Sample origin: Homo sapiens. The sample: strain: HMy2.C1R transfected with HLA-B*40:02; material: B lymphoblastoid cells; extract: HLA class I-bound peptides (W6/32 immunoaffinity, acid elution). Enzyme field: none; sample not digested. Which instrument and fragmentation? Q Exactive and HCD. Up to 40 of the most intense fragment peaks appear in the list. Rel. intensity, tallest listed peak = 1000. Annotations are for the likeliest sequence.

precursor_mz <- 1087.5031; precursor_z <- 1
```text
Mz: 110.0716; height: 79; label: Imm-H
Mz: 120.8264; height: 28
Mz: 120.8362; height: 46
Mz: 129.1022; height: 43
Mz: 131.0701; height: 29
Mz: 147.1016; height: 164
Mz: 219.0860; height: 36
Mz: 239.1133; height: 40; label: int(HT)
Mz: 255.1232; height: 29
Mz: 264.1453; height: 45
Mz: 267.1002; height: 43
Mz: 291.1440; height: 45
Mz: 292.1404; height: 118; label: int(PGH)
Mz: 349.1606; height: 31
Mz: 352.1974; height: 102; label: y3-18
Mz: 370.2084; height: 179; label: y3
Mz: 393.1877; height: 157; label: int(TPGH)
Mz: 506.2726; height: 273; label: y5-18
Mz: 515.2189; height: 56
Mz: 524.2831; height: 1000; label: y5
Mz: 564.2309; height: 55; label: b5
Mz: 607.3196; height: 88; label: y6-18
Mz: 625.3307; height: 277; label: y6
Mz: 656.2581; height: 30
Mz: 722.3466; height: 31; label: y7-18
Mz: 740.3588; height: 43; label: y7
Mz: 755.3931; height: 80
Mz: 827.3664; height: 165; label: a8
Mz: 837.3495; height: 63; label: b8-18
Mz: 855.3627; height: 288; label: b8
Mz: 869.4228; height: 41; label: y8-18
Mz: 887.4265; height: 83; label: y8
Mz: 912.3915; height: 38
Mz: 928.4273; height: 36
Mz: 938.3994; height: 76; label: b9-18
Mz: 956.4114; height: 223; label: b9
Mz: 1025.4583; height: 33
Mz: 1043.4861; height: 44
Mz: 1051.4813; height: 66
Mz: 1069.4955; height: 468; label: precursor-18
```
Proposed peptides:
* AEFDTPGHTL	very strong
Calculated monoisotopic mass: 1086.4982 Da | Precursor error: -2.2 ppm | Share of listed intensity explained: 81% | Cleavages seen: 7 of 9 | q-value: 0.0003 | Species: Homo sapiens | Measured neutral mass: 1086.496 Da | Residues whose order the peaks leave open: A1-E2, P6-G7